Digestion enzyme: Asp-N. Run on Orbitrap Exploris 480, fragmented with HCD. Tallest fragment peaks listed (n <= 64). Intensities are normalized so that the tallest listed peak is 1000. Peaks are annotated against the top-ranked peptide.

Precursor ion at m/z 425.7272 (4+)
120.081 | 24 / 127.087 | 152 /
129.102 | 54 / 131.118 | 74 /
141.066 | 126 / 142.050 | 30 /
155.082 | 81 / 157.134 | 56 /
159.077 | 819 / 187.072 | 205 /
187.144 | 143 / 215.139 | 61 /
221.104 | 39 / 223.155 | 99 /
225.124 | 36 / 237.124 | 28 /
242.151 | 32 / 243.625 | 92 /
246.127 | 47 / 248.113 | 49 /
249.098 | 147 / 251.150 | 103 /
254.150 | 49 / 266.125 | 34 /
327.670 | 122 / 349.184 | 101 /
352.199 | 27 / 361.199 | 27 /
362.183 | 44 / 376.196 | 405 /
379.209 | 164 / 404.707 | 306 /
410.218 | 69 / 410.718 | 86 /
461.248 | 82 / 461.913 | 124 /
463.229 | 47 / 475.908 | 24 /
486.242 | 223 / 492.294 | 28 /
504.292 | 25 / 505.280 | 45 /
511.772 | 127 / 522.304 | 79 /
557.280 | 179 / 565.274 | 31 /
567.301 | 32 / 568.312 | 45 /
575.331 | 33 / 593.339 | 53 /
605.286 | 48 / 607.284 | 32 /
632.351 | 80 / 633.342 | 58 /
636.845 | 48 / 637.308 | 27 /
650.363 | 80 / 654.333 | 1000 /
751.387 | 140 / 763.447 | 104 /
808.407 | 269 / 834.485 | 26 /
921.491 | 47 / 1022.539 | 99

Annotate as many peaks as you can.
654.333 [y6], 159.077 [a2], 376.196 [y7^2+], 404.707 [y8^2+], 808.407 [y8], 486.242 [y4], 187.072 [b2], 557.280 [y5], 379.209 [y11^3+], 127.087 [int GP-28], 187.144 [int IT-28], 751.387 [y7], 511.772 [y10^2+], 327.670 [y6^2+], 251.150 [int HI], 349.184 [y3], 223.155 [int HI-28], 1022.539 [y10], 243.625 [y4^2+], 461.248 [y9^2+], 155.082 [int GP], 215.139 [int IT], 636.845 [y12^2+], 921.491 [y9], 568.312 [y11^2+], 505.280 [y14^3+], 266.125 [int QH], 567.301 [prec^3+], 242.151 [int LQ], 565.274 [b5], 492.294 [int LQHI], 637.308 [y6-17], 352.199 [int HIT]

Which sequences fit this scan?
DALQHITIGPPAHSRS (confidence 99%)